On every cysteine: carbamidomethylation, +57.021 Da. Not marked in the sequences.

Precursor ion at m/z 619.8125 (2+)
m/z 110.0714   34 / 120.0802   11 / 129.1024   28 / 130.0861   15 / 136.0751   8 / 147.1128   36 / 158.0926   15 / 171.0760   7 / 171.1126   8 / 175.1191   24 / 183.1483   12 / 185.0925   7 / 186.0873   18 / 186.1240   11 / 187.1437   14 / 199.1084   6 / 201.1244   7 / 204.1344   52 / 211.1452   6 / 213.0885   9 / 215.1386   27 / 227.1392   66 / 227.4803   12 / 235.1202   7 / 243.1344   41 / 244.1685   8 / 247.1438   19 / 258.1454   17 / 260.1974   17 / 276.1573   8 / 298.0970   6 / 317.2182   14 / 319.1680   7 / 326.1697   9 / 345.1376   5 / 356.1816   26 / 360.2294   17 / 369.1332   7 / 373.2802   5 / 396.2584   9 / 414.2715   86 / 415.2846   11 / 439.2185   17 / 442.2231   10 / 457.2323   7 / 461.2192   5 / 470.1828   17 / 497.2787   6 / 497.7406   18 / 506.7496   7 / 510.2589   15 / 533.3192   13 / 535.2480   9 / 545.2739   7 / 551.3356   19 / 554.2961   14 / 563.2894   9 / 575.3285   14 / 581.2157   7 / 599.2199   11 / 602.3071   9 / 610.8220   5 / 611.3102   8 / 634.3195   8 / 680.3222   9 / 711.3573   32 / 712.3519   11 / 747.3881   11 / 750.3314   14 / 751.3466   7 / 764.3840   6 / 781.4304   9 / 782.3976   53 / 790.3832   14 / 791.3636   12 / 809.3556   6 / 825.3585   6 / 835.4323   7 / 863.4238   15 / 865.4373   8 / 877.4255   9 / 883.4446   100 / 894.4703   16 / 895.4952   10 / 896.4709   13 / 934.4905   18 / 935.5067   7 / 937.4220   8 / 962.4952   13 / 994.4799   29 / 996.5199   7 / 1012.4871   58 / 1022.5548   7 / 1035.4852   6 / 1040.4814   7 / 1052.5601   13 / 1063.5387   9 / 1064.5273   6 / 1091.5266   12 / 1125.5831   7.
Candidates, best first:
#1 [Acetyl]-ALETACHPLGK (prob. 99%)
Modifications: acetylation on the N-terminus
Calculated mass: 1237.6125 Da
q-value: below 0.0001
Taxon: Bos taurus
Neutral mass: 1237.610 Da
Order not fixed by the main ion series: none
Ions assigned: 147.1128 = y_1, 204.1344 = y_2, 317.2182 = y_3, 414.2715 = y_4, 551.3356 = y_5, 711.3573 = y_6, 782.3976 = y_7, 883.4446 = y_8, 442.2231 = y_8++, 1012.4871 = y_9, 506.7496 = y_9++, 563.2894 = y_10++, 227.1392 = b_2, 356.1816 = b_3, 457.2323 = b_4, 825.3585 = b_7, 1035.4852 = b_9, 129.1024 = y_1-H2O, 130.0861 = y_1-NH3, 186.1240 = y_2-H2O, 396.2584 = y_4-H2O, 865.4373 = y_8-H2O, 994.4799 = y_9-H2O, 497.7406 = y_9-H2O++, 439.2185 = b_4-H2O, 510.2589 = b_5-H2O, 171.1126 = internal LG, 183.1483 = internal PL-CO, 211.1452 = internal PL, 215.1386 = internal LE-CO, 235.1202 = internal HP, 243.1344 = internal LE, 298.0970 = internal CH, 369.1332 = internal ACH, 470.1828 = internal TACH, 110.0714 = immonium H

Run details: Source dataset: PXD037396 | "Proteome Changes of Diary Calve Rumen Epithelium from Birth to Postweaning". Taxon: Bos taurus. Sample conditions: strain: Holstein; material: rumen epithelium. Proteins were digested with trypsin. Acquisition: HCD on Q Exactive HF.